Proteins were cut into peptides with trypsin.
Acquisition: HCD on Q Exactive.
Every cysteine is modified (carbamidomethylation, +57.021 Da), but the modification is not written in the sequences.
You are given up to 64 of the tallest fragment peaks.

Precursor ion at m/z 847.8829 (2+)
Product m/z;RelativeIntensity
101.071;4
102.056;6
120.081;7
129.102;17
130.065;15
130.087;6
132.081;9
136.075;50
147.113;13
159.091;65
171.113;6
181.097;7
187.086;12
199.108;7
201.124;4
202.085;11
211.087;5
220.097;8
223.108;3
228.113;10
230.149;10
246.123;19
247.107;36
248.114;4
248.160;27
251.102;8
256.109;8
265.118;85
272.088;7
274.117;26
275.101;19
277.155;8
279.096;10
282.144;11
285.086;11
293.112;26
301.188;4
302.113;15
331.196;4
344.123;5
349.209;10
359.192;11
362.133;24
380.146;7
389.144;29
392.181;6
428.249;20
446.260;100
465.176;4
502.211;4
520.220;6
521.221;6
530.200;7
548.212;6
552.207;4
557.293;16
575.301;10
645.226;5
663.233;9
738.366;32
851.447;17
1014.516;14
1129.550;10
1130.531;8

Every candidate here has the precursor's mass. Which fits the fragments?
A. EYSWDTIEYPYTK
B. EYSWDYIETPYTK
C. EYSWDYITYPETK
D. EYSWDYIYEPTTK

D fits best. The b and y ion matches total 6 for A, 8 for B, 8 for C and 11 for D.

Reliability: confident, 99%
Peak assignments: 147.11: y1, 248.16: y2, 349.21: y3, 446.26: y4, 575.30: y5, 738.37: y6, 851.45: y7, 1014.52: y8, 1129.55: y9, 293.11: b2, 380.15: b3, 129.10: y1-H2O, 130.09: y1-NH3, 230.15: y2-H2O, 331.20: y3-H2O, 428.25: y4-H2O, 557.29: y5-H2O, 275.10: b2-H2O, 362.13: b3-H2O, 548.21: b4-H2O, 663.23: b5-H2O, 102.06: a1, 265.12: a2, 171.11: int. PT-CO, 181.10: int. PT-H2O, 199.11: int. PT, 223.11: int. YS-CO, 246.12: int. SW-CO, 251.10: int. YS, 256.11: int. SW-H2O, 274.12: int. SW, 277.16: int. YI, 279.10: int. DY, 302.11: int. WD, 389.14: int. SWD, 392.18: int. DYI, 465.18: int. WDY, 552.21: int. YSWD, 136.08: immonium Y, 159.09: immonium W